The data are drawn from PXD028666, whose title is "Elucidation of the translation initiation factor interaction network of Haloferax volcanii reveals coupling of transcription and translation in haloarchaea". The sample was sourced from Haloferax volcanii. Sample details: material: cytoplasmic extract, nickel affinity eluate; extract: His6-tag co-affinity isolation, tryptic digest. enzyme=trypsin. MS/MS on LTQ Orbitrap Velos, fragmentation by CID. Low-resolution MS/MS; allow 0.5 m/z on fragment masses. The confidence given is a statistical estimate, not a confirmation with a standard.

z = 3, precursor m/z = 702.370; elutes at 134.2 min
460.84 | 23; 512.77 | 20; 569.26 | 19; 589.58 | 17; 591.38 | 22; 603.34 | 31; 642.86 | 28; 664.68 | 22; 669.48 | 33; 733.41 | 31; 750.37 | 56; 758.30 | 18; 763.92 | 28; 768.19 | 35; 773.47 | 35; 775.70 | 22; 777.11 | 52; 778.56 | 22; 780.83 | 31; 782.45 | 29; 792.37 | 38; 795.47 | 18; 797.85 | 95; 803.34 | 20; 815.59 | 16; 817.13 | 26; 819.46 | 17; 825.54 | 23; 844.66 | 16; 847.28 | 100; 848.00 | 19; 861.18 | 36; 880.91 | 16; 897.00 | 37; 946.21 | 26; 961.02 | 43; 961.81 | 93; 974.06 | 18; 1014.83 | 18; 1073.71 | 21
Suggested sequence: ALEVVEFLLTAHLYTDDR, 90%
Formula: C96H149N23O30; Intensity explained: 24%; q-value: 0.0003; Stretches of unproven order: A1-L2, E3-V4, E6-H12, Y14-R18
Annotated peaks:
669.48 → y5
782.45 → y6
797.85 → y13^2
847.28 → y14^2
961.02 → y16^2